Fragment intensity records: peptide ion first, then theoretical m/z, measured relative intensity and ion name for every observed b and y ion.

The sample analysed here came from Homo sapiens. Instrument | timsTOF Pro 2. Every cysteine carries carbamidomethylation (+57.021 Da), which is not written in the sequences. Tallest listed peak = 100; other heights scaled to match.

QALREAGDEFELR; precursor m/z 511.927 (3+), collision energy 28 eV
288.203 51 y2
417.246 76 y3
564.314 58 y4
598.331 49 b5
611.297 30 y10++
667.839 33 y11++
693.357 41 y5
703.357 35 y12++
808.384 100 y6
865.405 42 y7

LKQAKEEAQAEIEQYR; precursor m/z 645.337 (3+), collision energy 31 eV
242.186 14 b2
370.245 49 b3
414.235 86 b7++
454.727 24 y7++
466.241 86 y3
513.783 36 b9++
549.301 100 b10++
569.377 30 b5
595.283 65 y4
613.822 10 b11++
708.367 61 y5
747.365 70 y12++
782.884 28 y13++
837.410 24 y6
898.499 99 b8
908.447 53 y7
910.961 25 y15++
1026.558 28 b9
1036.506 12 y8
1097.595 17 b10
1107.543 14 y9
1365.628 41 y11

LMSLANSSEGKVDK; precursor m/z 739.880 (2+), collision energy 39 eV
245.132 97 b2
332.164 100 b3
361.208 41 y3
445.248 26 b4
489.303 31 y4
516.285 78 b5
546.325 56 y5
630.328 18 b6
675.367 64 y6
762.399 49 y7
849.431 50 y8
933.435 49 b9
963.474 92 y9
1034.511 91 y10
1118.551 47 b11
1147.595 63 y11
1217.620 83 b12
1234.627 40 y12
1332.646 44 b13

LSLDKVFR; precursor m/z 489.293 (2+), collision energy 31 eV
201.123 17 b2
322.187 17 y2
421.256 30 y3
549.351 100 y4
656.398 20 b6
664.378 27 y5
777.462 9 y6
864.494 9 y7

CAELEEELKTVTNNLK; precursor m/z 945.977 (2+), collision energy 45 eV
361.118 14 b3
374.240 18 y3
488.283 59 y4
603.244 44 b5
732.287 100 b6
789.446 44 y7
974.414 44 b8
1030.625 58 y9
1159.668 14 y10
1288.711 15 y11
1417.753 47 y12

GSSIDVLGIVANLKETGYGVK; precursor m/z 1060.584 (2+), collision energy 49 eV
232.093 33 b3
466.266 100 y4
523.287 12 y5
559.272 12 b6
624.335 85 y6
672.356 71 b7
729.378 67 b8
753.378 68 y7
842.462 17 b9
881.473 26 y8
941.530 12 b10
994.557 46 y9
1012.567 55 b11
1108.600 26 y10
1179.637 72 y11
1278.705 55 y12
1391.789 34 y13
1448.811 66 y14
1561.895 51 y15
1597.880 15 b16

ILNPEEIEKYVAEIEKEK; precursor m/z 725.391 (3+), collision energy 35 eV
341.218 100 b3
404.250 47 y3
646.377 23 y5
739.909 68 y12++
775.420 10 y6
804.430 64 y13++
846.457 24 y7
917.478 63 y15++
945.525 54 y8
974.499 44 y16++
1014.530 11 b17++
1031.041 80 y17++
1108.589 31 y9
1365.726 40 y11
1478.810 10 y12

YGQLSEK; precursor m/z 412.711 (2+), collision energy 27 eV
276.155 32 y2
349.151 20 b3
363.187 62 y3
462.235 49 b4
476.271 89 y4
549.267 50 b5
604.330 48 y5
661.352 100 y6

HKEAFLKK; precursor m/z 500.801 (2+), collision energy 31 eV
266.161 57 b2
275.208 52 y2
388.292 27 y3
395.204 33 b3
466.241 12 b4
535.360 100 y4
606.397 15 y5
613.309 75 b5
726.393 29 b6
735.440 52 y6
863.535 51 y7

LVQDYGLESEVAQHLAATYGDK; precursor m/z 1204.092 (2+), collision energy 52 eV
319.161 100 y3
456.245 41 b4
482.225 75 y4
583.272 40 y5
619.309 16 b5
654.309 22 y6
725.346 16 y7
789.414 57 b7
838.430 36 y8
918.457 17 b8
975.489 70 y9
1174.585 22 y11
1233.600 35 b11
1489.728 76 y14